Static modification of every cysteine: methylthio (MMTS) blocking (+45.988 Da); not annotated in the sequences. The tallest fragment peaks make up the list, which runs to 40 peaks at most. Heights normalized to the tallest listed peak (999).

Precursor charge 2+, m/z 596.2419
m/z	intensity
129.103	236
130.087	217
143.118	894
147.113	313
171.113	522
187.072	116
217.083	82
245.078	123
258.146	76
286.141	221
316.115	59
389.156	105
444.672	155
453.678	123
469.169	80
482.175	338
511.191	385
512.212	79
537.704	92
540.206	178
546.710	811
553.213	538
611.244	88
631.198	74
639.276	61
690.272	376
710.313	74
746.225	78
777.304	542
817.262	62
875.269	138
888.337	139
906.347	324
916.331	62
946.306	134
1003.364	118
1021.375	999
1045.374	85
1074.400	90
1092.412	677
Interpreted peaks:
- y1 +K, 147.113
- y4 +GCE, 482.175
- y5 +A, 553.213
- y6 +H, 690.272
- y7 +S, 777.304
- y7++, 389.156
- y8 +E, 906.347
- y8++, 453.678
- y9 +D, 1021.375
- y9++, 511.191
- y10 +A, 1092.412
- y10++, 546.710
- b2 +VA, 171.113
- b3 +D, 286.141
- b6 +ESH, 639.276
- b7 +A, 710.313
- b9 +GC, 916.331
- b10 +E, 1045.374
- y1-H2O, 129.103
- y1-NH3, 130.087
- y8-H2O, 888.337
- y8-H2O++, 444.672
- y9-H2O, 1003.364
- y10-H2O, 1074.400
- y10-H2O++, 537.704
- a2, 143.118
- a3, 258.146
- int AD, 187.072
- int ES, 217.083
- int DE, 245.078
- int ADE, 316.115
- int DESH, 469.169
Leading candidate: VADESHAGCEK
Chance of being right: 0.99
Share of listed intensity explained: 92%
Bond coverage: 9 of 10
Protein match: Albumin (ALB, P02769)
Location: 78-88
Measured neutral mass: 1190.469 Da
Stretches of unproven order: G8-C9

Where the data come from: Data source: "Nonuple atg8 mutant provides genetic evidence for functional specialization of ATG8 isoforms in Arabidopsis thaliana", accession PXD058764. Taxonomy: Arabidopsis thaliana. Enzymatic digestion was performed using trypsin. Peptides were fragmented with HCD and the spectra were recorded on Orbitrap Exploris 480.